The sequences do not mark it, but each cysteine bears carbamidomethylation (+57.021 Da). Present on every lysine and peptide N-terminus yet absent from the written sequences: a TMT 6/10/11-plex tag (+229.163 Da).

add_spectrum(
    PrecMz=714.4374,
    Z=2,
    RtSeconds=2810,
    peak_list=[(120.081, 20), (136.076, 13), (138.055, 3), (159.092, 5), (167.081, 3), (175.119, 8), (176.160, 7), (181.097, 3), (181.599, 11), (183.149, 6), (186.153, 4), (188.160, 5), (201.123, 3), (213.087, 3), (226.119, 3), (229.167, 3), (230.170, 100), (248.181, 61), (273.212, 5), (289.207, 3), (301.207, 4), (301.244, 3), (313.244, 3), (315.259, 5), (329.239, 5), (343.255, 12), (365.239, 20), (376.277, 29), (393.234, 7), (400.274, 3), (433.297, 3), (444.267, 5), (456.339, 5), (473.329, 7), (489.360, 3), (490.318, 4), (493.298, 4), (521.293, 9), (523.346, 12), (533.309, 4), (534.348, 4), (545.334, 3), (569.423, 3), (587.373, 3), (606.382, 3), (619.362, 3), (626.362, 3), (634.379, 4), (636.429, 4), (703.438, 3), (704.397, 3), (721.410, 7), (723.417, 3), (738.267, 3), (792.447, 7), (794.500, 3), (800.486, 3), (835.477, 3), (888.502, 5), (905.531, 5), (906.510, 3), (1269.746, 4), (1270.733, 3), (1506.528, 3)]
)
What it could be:
1. YQLSAIFK: 0.99
Modified residues: only the fixed ones; Calculated mass: 1426.8590 Da; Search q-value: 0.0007; Taxon: Rattus norvegicus; Order taken from the database: none
Ions assigned: [(376.277, "y1+ +K"), (523.346, "y2+ +F"), (636.429, "y3+ +I"), (794.500, "y5+ +SA"), (393.234, "b1+ +Y"), (521.293, "b2+ +Q"), (634.379, "b3+ +L"), (721.410, "b4+ +S"), (792.447, "b5+ +A"), (905.531, "b6+ +I"), (888.502, "b6-NH3+"), (365.239, "a1+"), (493.298, "a2+"), (606.382, "a3+"), (120.081, "imm(F)"), (136.076, "imm(Y)"), (230.170, "tag ion")]

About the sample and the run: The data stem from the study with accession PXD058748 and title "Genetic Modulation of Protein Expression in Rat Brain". The specimen is from Rattus norvegicus. The sample: material: whole brain. The protein sample was treated with trypsin for digestion. Peptides were fragmented with HCD and the spectra were recorded on Orbitrap Fusion.